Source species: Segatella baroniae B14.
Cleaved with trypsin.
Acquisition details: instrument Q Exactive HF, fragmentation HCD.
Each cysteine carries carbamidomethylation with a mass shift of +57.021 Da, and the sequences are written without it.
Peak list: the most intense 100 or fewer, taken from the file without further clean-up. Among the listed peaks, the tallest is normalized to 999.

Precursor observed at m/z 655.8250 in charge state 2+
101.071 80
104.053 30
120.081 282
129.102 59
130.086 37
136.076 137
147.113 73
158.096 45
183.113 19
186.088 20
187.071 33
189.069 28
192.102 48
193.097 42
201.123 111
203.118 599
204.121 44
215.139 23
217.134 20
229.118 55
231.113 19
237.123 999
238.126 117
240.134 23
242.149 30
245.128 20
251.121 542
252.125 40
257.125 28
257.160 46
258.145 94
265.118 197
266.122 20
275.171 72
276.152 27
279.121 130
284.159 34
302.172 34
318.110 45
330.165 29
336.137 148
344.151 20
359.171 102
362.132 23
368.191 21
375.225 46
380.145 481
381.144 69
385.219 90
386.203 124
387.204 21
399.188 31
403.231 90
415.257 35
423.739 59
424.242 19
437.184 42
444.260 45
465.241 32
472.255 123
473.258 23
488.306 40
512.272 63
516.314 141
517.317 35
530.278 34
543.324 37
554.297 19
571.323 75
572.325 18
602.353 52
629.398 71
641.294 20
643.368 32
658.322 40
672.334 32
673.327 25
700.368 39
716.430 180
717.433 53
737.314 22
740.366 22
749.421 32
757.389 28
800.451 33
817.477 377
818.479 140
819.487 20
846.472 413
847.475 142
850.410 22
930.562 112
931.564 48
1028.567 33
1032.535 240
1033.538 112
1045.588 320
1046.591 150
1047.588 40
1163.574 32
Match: FMGEPFNLVEK (confidence 0.99)
Modifications: none
Precursor mass error: -1.7 ppm
Intensity explained: 33%
Bonds covered: 10 of 10
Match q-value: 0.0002
From protein: Chaperone protein DnaK (dnaK, D8DYF6)
Protein's organism: Segatella baroniae
Precursor neutral mass: 1309.635 Da
Order taken from the database: none
Explained peaks:
m/z 104.053: M immonium
m/z 120.081: F immonium
m/z 129.102: y_1-H2O+
m/z 130.086: y_1-NH3+
m/z 147.113: y_1+
m/z 251.121: a_2+
m/z 252.125: a_2+ isotope
m/z 258.145: y_2-H2O+
m/z 276.152: y_2+
m/z 279.121: b_2+
m/z 318.110: internal-MGE
m/z 336.137: b_3+
m/z 359.171: internal-PFN
m/z 375.225: y_3+
m/z 423.739: y_7++
m/z 424.242: y_7++ isotope
m/z 472.255: internal-PFNL
m/z 473.258: internal-PFNL isotope
m/z 488.306: y_4+
m/z 571.323: internal-PFNLV
m/z 572.325: internal-PFNLV isotope
m/z 602.353: y_5+
m/z 700.368: internal-PFNLVE
m/z 749.421: y_6+
m/z 846.472: y_7+
m/z 847.475: y_7+ isotope
m/z 1032.535: y_9+
m/z 1033.538: y_9+ isotope
m/z 1163.574: y_10+
Likely also present: TYDITSLLQQK [z=2] - b_2+ 265.118, y_2+ 275.171, b_3+ 380.145, y_3+ 403.231, y_4+ 516.314, y_5+ 629.398, y_6+ 716.430, y_7+ 817.477, y_8+ 930.562, y_9+ 1045.588